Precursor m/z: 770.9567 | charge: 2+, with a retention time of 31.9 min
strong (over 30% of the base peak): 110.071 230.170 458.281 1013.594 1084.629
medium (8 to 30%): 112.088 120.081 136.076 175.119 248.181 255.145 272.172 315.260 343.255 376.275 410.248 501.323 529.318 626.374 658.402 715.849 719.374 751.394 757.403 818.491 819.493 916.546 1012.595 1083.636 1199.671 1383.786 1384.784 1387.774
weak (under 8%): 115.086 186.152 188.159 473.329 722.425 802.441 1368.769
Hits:
#1 (+229.16)-LDAPPPPAAPLPR: 0.99
PTMs: a TMT 6/10/11-plex tag on the N-terminus
Formula: C69[13C]4H118N17[15N]O18
Error: +0.8 ppm
Source protein: Sortilin (SORT1, Q99523)
Residues: 37-49
Protein's organism: Homo sapiens
Precursor neutral mass: 1539.899 Da
Assignments:
ion	m/z
cleaved tag	230.17
b2	458.28
b3	529.32
y10	1012.60
y2-NH3	255.15
y11	1083.64
a1	315.26
b4	626.37
b1	343.26
y1	175.12
y2	272.17
a3	501.32
Imm-R-NH3	112.09
y8	818.49

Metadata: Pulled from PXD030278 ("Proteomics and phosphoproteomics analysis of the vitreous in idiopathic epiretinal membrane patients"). The sample is from Homo sapiens. Conditions of this sample: material: vitreous humor. The digest was prepared with trypsin. Instrument = Orbitrap Exploris 480; fragmentation = HCD.